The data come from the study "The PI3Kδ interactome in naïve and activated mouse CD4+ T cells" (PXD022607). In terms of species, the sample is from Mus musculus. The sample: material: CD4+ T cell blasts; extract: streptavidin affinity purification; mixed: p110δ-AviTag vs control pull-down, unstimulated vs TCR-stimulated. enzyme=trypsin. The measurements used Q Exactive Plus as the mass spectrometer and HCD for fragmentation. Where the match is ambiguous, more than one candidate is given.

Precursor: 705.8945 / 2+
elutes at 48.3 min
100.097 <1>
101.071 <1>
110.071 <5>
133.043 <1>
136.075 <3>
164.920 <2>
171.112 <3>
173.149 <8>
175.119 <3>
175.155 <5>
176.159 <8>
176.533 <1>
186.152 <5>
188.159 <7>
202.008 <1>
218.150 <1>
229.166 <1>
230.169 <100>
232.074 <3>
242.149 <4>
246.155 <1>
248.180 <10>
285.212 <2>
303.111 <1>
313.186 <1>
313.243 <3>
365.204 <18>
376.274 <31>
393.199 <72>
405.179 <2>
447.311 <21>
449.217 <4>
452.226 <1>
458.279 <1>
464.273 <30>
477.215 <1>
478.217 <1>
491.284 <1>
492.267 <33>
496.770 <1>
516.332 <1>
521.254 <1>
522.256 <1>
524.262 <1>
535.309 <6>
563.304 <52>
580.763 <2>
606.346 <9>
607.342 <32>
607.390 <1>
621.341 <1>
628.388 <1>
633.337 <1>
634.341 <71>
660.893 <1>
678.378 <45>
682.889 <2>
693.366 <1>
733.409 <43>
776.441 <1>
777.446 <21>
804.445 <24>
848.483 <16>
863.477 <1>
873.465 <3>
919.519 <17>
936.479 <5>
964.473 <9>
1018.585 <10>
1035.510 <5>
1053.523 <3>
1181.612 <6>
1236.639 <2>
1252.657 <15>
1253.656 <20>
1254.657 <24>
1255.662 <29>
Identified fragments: 376.274 [y1], 447.311 [y2], 607.342 [y3], 678.378 [y4], 777.446 [y5], 848.483 [y6], 919.519 [y7], 1018.585 [y8], 393.199 [b1], 492.267 [b2], 563.304 [b3], 634.341 [b4], 733.409 [b5], 804.445 [b6], 964.473 [b7], 1035.510 [b8], 365.204 [a1], 464.273 [a2], 535.309 [a3], 606.346 [a4], 936.479 [a7], 171.112 [VA internal], 232.074 [AC[Carbamidomethyl] internal], 242.149 [VAA internal], 303.111 [AC[Carbamidomethyl]A internal], 313.186 [AAVA internal], 133.043 [Imm-C(cam)], 230.169 [whole tag]
Call: [TMT6plex]-M[Dioxidation]VAAVAC[Carbamidomethyl]AK[TMT6plex] (good, 90%)
Theoretical neutral mass: 1409.7776 Da | Error: -2.3 ppm | Matched intensity: 78% | Bonds covered: 8 of 8 | From protein: Methylcrotonoyl-CoA carboxylase beta chain, mitochondrial (Mccc2, Q3ULD5) | Order not shown by the fragments: none